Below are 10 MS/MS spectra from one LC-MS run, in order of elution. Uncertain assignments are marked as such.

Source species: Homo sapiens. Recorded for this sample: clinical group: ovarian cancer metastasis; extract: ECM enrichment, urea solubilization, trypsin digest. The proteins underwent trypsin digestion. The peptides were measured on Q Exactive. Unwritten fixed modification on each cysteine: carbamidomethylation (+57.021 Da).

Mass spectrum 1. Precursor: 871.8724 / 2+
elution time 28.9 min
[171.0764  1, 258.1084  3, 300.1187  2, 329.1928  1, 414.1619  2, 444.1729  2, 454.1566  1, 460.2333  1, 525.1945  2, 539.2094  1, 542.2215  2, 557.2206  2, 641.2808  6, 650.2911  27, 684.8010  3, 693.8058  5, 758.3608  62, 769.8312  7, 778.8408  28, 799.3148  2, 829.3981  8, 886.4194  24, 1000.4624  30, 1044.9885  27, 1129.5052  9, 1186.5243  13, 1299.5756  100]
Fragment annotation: 329.1928 y3; 460.2333 y4; 758.3608 y7; 829.3981 y8; 886.4194 y9; 1000.4624 y10; 1129.5052 y11; 1186.5243 y12; 1299.5756 y13; 650.2911 y13(2+); 693.8058 y14(2+); 778.8408 y16(2+); 300.1187 b3; 444.1729 b5; 557.2206 b6; 641.2808 y13-H2O(2+); 684.8010 y14-H2O(2+); 769.8312 y16-H2O(2+); 539.2094 b6-H2O; 171.0764 internal P[+15.9949]G; 258.1084 internal P[+15.9949]GS; 414.1619 internal P[+15.9949]GEN; 542.2215 internal P[+15.9949]GENGA
Plausible peptides:
1. GEP[+15.9949]GSP[+15.9949]GENGAP[+15.9949]GQMGPR, probability 75%

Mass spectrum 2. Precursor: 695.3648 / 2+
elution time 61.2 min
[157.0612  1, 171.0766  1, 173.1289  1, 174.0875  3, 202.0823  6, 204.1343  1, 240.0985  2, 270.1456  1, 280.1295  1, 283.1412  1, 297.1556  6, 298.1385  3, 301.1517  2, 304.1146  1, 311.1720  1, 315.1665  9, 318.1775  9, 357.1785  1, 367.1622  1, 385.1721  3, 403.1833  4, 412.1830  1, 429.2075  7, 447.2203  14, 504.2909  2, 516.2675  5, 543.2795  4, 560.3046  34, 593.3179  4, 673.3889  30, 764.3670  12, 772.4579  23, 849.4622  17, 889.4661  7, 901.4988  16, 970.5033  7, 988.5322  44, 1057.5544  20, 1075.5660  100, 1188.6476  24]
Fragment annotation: 204.1343 y2; 318.1775 y3; 447.2203 y4; 560.3046 y5; 673.3889 y6; 772.4579 y7; 901.4988 y8; 988.5322 y9; 1075.5660 y10; 1188.6476 y11; 202.0823 b2; 315.1665 b3; 301.1517 y3-NH3; 429.2075 y4-H2O; 543.2795 y5-NH3; 1057.5544 y10-H2O; 297.1556 b3-H2O; 298.1385 b3-NH3; 385.1721 b4-NH3; 174.0875 a2; 304.1146 internal SSE; 357.1785 internal LEN; 403.1833 internal SSEV
Plausible peptides:
1. NSLSSEVILENGK, probability 99%
Protein: Integrin beta-1 (ITGB1, P05556)

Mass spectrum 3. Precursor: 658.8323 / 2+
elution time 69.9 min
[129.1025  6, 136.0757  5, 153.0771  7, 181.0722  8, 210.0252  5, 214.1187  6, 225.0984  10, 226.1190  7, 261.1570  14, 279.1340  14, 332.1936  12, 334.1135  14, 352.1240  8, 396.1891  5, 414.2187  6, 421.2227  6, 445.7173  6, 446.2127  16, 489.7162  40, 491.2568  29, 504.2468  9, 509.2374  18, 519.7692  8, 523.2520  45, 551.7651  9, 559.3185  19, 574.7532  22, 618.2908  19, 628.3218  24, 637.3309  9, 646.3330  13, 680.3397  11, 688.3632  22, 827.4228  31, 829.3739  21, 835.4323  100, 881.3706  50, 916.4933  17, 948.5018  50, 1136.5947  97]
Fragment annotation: 261.1570 y2; 332.1936 y3; 559.3185 y5; 688.3632 y6; 835.4323 y7; 1136.5947 y10; 181.0722 b1; 129.1025 y1-H2O; 153.0771 a1; 504.2468 internal IFEN
Plausible peptides:
1. [+43.0058]-HSTIFENLANK, probability 90%
Protein: Serotransferrin (TF, P02787)

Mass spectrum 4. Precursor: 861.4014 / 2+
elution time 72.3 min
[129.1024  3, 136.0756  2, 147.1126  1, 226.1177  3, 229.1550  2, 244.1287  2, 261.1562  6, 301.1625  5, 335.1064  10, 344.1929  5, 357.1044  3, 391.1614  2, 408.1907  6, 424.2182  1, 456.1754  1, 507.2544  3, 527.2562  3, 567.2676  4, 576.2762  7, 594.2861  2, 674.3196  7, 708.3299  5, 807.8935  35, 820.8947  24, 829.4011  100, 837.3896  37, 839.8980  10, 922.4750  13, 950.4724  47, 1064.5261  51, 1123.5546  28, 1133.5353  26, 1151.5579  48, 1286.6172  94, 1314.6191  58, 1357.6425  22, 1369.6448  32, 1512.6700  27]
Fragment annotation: 147.1126 y1; 261.1562 y2; 408.1907 y3; 301.1625 b2; 527.2562 b4; 674.3196 b5; 837.3896 b6; 950.4724 b7; 1064.5261 b8; 1151.5579 b9; 576.2762 b9(2+); 1314.6191 b10; 129.1024 y1-H2O; 244.1287 y2-NH3; 344.1929 y3-CH4SO; 391.1614 y3-NH3; 507.2544 y4-CH4SO; 594.2861 y5-CH4SO; 708.3299 y6-CH4SO; 1357.6425 y11-CH4SO; 1133.5353 b9-H2O; 567.2676 b9-H2O(2+); 922.4750 a7; 1123.5546 a9; 1286.6172 a10; 829.4011 parent-CH4SO(2+); 136.0756 immonium Y
Plausible peptides:
1. [+43.0058]-TRPEFYLNSYM[+15.9949]NK, probability 80%

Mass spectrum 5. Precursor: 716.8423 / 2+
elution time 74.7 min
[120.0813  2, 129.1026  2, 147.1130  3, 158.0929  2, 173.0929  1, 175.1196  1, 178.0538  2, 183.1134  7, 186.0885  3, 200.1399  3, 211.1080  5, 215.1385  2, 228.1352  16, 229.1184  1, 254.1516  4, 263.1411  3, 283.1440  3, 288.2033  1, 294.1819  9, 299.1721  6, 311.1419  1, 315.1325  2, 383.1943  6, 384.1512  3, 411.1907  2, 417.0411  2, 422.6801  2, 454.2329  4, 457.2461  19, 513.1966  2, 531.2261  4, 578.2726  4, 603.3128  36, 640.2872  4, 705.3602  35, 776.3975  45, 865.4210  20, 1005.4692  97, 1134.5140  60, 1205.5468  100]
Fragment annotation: 147.1130 y1; 294.1819 y2; 457.2461 y3; 705.3602 y5; 776.3975 y6; 1005.4692 y8; 1134.5140 y9; 1205.5468 y10; 228.1352 b2; 299.1721 b3; 129.1026 y1-H2O; 211.1080 b2-NH3; 411.1907 b4-NH3; 200.1399 a2; 158.0929 internal NA-CO; 173.0929 internal AT; 186.0885 internal NA; 283.1440 internal FY-CO; 311.1419 internal FY; 315.1325 internal NAE; 120.0813 immonium F
Plausible peptides:
1. LNAENN[+0.9840]ATFYFK, probability 75%
2. LNAEN[+0.9840]NATFYFK, probability 25%
These differ only in where the modification sits.
Protein: Kininogen-1 (KNG1, P01042)

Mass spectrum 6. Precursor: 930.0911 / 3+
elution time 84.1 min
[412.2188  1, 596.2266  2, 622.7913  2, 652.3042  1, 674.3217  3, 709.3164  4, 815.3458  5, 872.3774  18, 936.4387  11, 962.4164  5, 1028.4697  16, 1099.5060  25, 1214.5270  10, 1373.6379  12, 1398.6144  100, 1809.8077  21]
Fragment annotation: no ion series assigned
Plausible peptides: no peptide assigned

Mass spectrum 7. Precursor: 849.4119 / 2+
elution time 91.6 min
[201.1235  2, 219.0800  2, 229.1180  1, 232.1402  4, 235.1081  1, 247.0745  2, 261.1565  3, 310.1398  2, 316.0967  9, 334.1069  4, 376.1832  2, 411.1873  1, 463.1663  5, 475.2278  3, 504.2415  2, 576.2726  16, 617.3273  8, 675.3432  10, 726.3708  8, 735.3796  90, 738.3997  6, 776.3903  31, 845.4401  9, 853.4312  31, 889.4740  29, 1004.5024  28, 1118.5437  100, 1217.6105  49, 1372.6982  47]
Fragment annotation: 232.1402 y2; 475.2278 y4; 576.2726 y5; 675.3432 y6; 776.3903 y7; 889.4740 y8; 1004.5024 y9; 1118.5437 y10; 1217.6105 y11; 247.0745 b2; 334.1069 b3; 316.0967 b3-H2O; 463.1663 b4-H2O; 219.0800 a2; 201.1235 internal TV; 229.1180 internal DL; 235.1081 internal SF
Plausible peptides:
1. N[+0.9840]MSFVNDLTVTQDGR, probability 90%
Protein: Adipocyte plasma membrane-associated protein (APMAP, Q9HDC9)

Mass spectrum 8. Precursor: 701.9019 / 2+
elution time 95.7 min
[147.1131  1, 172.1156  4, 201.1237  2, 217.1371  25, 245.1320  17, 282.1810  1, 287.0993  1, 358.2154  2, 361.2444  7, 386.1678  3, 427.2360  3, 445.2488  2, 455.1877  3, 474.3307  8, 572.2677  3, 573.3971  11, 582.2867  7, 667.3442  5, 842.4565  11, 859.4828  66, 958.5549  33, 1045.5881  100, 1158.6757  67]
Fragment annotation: 147.1131 y1; 361.2444 y3; 474.3307 y4; 573.3971 y5; 859.4828 y8; 958.5549 y9; 1045.5881 y10; 1158.6757 y11; 245.1320 b2; 358.2154 b3; 445.2488 b4; 842.4565 y8-NH3; 427.2360 b4-H2O; 217.1371 a2; 201.1237 internal IS; 287.0993 internal NGD; 386.1678 internal VNGD
Plausible peptides:
1. MIISVNGDVITIK, probability 99%
Protein: Fatty acid-binding protein, adipocyte (FABP4, P15090)

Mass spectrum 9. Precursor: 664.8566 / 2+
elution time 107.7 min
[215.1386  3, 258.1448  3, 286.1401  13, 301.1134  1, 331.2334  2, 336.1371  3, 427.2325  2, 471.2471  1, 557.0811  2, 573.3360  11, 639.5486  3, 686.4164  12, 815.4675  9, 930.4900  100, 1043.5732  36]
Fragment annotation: 331.2334 y3; 573.3360 y5; 686.4164 y6; 815.4675 y7; 930.4900 y8; 1043.5732 y9; 286.1401 b3; 258.1448 a3; 427.2325 internal LNQA; 471.2471 internal LIDE
Plausible peptides:
1. DGLIDELNQALK, probability 99%
Protein: Enoyl-CoA hydratase, mitochondrial (ECHS1, P30084)

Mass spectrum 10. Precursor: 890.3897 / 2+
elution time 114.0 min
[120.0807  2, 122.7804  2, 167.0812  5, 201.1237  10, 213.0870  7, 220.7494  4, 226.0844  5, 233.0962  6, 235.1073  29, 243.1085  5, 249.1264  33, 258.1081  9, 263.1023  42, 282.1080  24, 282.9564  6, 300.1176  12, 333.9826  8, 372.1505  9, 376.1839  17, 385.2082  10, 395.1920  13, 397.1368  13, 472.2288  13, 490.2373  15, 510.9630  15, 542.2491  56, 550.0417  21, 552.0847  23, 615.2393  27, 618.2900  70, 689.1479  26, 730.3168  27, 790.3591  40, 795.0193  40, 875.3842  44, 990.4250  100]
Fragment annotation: 249.1264 y2; 790.3591 y7; 263.1023 b2; 376.1839 b3; 490.2373 b4; 618.2900 b5; 875.3842 b8; 990.4250 b9; 730.3168 b6-NH3; 235.1073 a2; 201.1237 internal SI; 213.0870 internal DP; 243.1085 internal NQ; 258.1081 internal QE; 282.1080 internal PDS-H2O; 300.1176 internal PDS; 372.1505 internal NQE; 542.2491 internal PDSIE; 120.0807 immonium F
Plausible peptides:
1. DFLNQEGADPDSIEMV, probability 90%
Protein: Laminin subunit beta-2 (LAMB2, P55268)